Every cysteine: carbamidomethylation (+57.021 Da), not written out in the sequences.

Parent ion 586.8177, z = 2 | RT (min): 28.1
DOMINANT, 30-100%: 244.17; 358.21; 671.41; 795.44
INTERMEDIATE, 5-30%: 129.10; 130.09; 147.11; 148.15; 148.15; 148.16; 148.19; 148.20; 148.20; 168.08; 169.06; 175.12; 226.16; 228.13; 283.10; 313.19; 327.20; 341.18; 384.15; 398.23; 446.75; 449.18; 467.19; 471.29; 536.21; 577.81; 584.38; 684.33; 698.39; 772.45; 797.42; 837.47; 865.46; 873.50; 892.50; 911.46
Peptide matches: {"QGNTTSIINPK": "near certain"}
Elemental formula: C49H85N15O18; Calculated mass: 1171.6197 Da; Mass error: +1.0 ppm; Cleavages seen: 8 of 10; Precursor neutral mass: 1171.621 Da; Cleavage: one end was not made by the enzyme; Residues the ladder does not order: Q1-N3
Assignments: 244.17 y2, 358.21 y3, 671.41 y6, 129.10 y1-H2O, 772.45 y7, 471.29 y4, 147.11 y1, 341.18 y3-NH3, 228.13 int(IN), 283.10 b3-NH3, 168.08 b2-H2O, 911.46 b9-H2O, 226.16 y2-H2O, 684.33 b7-H2O, 169.06 b2-NH3, 584.38 y5, 577.81 precursor-H2O²⁺, 384.15 b4-NH3, 797.42 b8-H2O, 130.09 y1-NH3, 327.20 y6-H2O²⁺, 873.50 y8

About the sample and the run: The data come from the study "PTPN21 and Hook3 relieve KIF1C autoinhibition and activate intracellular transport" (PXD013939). The sample was prepared from Homo sapiens. Purified KIF1C-GFP (with or without PTPN21-FERM) crosslinked with BS3 or EDC/sulfo-NHS, quenched, reduced, alkylated, trypsin digested, C18 stage-tip desalted; nano LC-MS/MS on Orbitrap Fusion, HCD, top speed mode. Recorded for this sample: material: purified recombinant KIF1C-GFP with PTPN21 FERM domain; treatment: PTPN21 FERM domain; salt: 150 mM NaCl. Cleavage enzyme: trypsin. Recorded on Orbitrap Fusion.